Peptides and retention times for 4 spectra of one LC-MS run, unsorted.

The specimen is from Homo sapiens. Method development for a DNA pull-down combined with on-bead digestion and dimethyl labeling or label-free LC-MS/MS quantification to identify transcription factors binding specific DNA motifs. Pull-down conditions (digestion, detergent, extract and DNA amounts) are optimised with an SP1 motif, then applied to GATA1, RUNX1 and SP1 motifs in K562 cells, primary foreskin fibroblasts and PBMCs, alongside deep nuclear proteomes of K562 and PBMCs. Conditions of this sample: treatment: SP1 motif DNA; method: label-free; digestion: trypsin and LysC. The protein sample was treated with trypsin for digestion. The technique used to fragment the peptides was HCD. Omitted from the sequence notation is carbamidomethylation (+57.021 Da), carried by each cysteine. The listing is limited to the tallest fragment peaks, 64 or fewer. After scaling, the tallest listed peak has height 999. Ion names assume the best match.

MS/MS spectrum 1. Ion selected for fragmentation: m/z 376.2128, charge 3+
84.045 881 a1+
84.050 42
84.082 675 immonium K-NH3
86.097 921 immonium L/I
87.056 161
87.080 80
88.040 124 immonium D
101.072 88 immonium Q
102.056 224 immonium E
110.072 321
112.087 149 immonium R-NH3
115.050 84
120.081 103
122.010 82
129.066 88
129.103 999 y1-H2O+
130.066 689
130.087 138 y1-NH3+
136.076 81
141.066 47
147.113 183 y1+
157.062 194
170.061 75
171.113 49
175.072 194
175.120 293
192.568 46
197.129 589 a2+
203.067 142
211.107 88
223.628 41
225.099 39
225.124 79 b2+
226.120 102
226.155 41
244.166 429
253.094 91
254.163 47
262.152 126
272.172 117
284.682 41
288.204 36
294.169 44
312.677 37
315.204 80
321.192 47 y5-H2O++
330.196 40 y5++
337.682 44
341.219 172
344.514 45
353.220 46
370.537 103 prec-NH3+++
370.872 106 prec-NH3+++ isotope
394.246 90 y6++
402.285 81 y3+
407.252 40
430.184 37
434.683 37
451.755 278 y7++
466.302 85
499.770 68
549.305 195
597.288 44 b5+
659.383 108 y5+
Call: (-17.03)-QLDKEQVRK - 99%
tR = 18.0 min

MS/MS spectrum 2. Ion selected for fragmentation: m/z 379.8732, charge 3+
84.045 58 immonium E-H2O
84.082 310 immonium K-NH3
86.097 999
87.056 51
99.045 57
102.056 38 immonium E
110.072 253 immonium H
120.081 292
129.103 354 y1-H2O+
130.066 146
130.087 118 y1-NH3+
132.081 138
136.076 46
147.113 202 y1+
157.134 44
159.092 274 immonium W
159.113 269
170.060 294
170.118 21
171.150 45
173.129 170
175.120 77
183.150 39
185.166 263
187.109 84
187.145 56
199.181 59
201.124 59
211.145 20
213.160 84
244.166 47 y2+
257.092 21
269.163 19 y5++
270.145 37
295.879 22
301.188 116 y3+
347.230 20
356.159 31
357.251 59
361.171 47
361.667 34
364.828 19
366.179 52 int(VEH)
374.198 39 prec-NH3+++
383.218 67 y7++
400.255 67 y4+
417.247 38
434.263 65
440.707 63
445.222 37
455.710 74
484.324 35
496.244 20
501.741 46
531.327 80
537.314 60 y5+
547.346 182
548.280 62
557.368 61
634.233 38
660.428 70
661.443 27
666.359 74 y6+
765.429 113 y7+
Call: WSVVEHVGPK - 99%
tR = 44.5 min

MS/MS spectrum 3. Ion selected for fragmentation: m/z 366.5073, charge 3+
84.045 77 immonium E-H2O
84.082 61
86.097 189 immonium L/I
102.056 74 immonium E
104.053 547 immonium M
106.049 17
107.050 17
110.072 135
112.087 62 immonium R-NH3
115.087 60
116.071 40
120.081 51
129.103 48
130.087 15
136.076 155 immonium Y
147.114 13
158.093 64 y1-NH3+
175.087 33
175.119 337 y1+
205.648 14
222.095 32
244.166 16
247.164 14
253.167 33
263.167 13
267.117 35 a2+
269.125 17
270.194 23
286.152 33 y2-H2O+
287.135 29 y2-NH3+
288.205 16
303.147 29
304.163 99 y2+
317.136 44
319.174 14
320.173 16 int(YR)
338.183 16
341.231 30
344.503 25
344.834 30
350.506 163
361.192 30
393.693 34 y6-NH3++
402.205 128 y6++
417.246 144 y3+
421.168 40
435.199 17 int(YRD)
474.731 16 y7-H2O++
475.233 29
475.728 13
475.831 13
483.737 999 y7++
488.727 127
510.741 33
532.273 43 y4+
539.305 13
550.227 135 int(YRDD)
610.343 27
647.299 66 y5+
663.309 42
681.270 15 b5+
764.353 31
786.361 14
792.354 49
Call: MYRDDLER - 99%
tR = 22.7 min

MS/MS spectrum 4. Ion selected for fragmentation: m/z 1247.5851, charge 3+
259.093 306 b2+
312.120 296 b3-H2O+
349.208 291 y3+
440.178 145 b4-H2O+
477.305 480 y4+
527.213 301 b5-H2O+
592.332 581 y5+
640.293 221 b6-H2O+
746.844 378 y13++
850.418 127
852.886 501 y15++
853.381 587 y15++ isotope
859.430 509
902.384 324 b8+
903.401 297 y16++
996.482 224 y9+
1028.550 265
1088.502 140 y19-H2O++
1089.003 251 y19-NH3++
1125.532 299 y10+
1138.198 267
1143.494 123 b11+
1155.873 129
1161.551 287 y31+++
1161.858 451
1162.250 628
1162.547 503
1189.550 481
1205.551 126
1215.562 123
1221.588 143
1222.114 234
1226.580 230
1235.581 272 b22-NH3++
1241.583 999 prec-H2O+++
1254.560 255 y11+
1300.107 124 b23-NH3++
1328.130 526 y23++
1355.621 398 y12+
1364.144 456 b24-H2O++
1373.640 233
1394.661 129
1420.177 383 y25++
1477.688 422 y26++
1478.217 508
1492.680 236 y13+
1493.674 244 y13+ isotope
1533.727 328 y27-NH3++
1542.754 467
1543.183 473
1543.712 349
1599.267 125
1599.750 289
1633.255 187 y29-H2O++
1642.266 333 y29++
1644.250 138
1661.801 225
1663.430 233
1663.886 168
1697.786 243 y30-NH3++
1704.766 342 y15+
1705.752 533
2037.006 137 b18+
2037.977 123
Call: EEAQSLEDLAGFKELFQTPDHTEESTTDDKTTK - 99%
tR = 99.3 min